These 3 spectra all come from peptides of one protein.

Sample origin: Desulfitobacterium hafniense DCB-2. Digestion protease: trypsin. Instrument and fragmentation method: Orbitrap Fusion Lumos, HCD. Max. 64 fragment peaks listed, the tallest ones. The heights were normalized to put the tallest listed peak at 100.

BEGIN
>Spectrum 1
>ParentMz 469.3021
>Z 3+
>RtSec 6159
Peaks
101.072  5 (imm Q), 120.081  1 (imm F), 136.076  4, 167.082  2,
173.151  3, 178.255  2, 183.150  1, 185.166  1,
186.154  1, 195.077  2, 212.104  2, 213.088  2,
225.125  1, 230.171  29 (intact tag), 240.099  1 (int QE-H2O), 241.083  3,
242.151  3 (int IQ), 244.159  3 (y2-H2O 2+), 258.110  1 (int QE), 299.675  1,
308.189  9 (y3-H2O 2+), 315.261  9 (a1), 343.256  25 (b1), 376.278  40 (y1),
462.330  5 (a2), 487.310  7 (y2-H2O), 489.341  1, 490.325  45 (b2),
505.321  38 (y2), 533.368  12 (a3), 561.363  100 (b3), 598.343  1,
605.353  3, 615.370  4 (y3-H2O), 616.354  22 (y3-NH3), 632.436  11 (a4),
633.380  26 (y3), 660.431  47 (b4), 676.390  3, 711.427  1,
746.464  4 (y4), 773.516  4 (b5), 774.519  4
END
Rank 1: [TMT6plex]-LFAVIQEK[TMT6plex]
Confidence in the match: 0.99
Other candidates: none found

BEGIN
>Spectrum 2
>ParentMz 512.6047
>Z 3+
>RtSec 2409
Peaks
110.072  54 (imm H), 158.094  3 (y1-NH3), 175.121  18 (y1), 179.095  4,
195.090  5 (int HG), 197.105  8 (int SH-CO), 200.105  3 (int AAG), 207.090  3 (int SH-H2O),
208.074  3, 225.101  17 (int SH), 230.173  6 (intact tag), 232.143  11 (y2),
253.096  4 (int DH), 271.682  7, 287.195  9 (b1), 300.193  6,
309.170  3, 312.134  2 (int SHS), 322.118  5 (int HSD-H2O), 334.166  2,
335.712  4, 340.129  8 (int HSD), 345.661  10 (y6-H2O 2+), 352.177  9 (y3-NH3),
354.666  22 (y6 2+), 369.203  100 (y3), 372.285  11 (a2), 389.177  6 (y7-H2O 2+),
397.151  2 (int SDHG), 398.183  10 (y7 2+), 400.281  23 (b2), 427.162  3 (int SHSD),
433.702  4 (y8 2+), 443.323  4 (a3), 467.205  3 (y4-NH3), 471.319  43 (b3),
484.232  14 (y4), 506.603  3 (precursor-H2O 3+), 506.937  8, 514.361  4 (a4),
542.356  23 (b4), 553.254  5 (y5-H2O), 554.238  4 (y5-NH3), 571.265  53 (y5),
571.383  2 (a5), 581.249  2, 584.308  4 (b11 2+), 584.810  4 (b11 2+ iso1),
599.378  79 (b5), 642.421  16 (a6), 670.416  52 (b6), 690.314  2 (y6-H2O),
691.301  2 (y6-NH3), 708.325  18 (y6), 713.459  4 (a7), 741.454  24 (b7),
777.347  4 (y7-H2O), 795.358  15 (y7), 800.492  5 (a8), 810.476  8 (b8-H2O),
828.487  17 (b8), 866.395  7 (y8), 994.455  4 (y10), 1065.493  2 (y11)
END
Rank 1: [TMT6plex]-GIAAGAASHSDHGR
Confidence in the match: 0.99
Other candidates: none found

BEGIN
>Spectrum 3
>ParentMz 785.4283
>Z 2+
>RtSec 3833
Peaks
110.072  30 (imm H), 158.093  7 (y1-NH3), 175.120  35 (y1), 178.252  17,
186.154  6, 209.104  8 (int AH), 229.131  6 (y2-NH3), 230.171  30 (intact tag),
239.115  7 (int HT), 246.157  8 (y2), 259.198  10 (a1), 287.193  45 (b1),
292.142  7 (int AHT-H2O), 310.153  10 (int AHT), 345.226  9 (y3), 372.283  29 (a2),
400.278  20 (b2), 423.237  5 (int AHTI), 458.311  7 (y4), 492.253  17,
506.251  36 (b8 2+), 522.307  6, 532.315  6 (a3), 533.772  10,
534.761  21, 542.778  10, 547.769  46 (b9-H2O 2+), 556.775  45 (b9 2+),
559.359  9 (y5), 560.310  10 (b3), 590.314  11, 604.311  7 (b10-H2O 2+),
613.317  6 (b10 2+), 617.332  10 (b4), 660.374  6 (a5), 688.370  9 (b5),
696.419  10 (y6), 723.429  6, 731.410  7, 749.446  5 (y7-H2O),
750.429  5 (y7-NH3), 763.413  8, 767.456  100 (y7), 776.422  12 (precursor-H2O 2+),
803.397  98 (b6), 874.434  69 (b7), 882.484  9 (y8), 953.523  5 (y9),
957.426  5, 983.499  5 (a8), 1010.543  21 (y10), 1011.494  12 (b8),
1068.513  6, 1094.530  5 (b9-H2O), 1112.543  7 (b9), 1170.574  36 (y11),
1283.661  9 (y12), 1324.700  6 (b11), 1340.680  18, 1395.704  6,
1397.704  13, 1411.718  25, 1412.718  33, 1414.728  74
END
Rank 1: [TMT6plex]-GIC[Carbamidomethyl]GADAHTIVAR
Confidence in the match: 0.99
Other candidates: none found

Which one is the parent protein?
Carbon monoxide dehydrogenase (Dhaf_3792, B8FRP8).

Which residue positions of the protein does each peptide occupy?
GICGADAHTIVAR (66-78), GIAAGAASHSDHGR (83-96), LFAVIQEK (622-629).

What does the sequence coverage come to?
The sequence coverage is 35 of 635 residues, equal to 6%.